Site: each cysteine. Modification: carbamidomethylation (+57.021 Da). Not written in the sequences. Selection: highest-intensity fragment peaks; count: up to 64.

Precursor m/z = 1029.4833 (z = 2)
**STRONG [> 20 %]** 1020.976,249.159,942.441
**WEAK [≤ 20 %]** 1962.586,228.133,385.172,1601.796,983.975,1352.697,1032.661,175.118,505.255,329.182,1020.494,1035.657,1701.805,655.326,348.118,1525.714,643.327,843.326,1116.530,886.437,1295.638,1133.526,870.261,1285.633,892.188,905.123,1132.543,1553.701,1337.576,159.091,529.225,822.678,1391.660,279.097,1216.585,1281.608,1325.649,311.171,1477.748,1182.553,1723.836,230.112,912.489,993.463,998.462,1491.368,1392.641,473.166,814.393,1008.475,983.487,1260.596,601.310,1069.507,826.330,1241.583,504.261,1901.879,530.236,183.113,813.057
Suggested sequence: RAEFYFQPWAQEAVCR - near certain, 99%
Modifications: only the fixed ones | Monoisotopic mass: 2056.9578 Da | Explained intensity: 31% | Bond coverage: 9 of 15 | Source protein: SWI/SNF-related matrix-associated actin-dependent regulator of chromatin subfamily D member 1 (SMARCD1, Q96GM5) | Observed mass: 2056.952 Da | Residues whose order the peaks leave open: A2-E3, P8-E12, A13-V14
Labelled peaks:
  175.118 y1
  505.255 y4
  1116.530 y9
  1391.660 y11
  1701.805 y13
  1901.879 y15
  504.261 b4
  814.393 b6
  942.441 b7
  1553.701 b12
  1723.836 b14
  1020.494 precursor-H2O^2+
  1020.976 precursor-NH3^2+
  159.091 imm W

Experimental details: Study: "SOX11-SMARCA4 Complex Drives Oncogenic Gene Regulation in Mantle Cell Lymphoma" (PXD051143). Organism of origin: Homo sapiens. Sample details: strain: JVM2; material: nuclear protein extract; genotype: BioID2-SOX11 fusion; treatment: doxycycline 0.1 ug/mL and biotin 50 uM; time: 24 h; extract: streptavidin pull-down of biotinylated proteins. Cleavage enzyme: trypsin. Setup: Orbitrap Fusion Lumos, HCD.